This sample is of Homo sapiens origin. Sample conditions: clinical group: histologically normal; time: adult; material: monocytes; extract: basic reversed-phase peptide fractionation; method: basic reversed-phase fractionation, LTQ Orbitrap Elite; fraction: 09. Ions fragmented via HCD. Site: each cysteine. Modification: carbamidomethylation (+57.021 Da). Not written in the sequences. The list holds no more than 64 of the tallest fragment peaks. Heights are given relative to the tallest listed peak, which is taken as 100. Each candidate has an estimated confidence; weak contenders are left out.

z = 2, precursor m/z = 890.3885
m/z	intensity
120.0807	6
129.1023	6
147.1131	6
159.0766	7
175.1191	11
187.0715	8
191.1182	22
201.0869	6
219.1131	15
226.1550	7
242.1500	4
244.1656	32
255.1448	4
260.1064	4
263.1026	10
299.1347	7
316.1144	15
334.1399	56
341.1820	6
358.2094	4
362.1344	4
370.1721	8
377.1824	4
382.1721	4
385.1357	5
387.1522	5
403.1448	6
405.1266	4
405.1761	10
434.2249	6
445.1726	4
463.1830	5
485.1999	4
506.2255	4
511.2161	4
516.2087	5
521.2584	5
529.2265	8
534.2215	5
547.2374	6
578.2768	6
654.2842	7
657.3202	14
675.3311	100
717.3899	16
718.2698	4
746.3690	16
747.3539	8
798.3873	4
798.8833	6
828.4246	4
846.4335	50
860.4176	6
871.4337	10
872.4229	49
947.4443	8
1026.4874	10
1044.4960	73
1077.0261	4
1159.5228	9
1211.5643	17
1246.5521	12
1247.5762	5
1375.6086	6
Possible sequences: {"AFDAESDPSNAPGSGTEK": "99%"}
PTMs: none; Theoretical neutral mass: 1778.7595 Da; Share of listed intensity explained: 64%; Organism: Homo sapiens; Order not shown by the fragments: A1-F2, G15-E17
Assigned peaks: y1 +K at 147.1131; y4 +GTE at 434.2249; y5 +S at 521.2584; y6 +G at 578.2768; y7 +P at 675.3311; y8 +A at 746.3690; y9 +N at 860.4176; y10 +S at 947.4443; y11 +P at 1044.4960; y12 +D at 1159.5228; y13 +S at 1246.5521; y14 +E at 1375.6086; b2 +AF at 219.1131; b3 +D at 334.1399; b4 +A at 405.1761; b5 +E at 534.2215; y1-H2O at 129.1023; y7-H2O at 657.3202; y11-H2O at 1026.4874; b5-H2O at 516.2087; b7-H2O at 718.2698; a2 at 191.1182; a4 at 377.1824; a5 at 506.2255; int GT at 159.0766; int DA at 187.0715; int AE at 201.0869; int FD at 263.1026; int PSN at 299.1347; int DAE at 316.1144; int PSNA at 370.1721; int SDPS at 387.1522; int DAES at 403.1448; int FDAE at 463.1830; int PGSGTE at 529.2265; imm F at 120.0807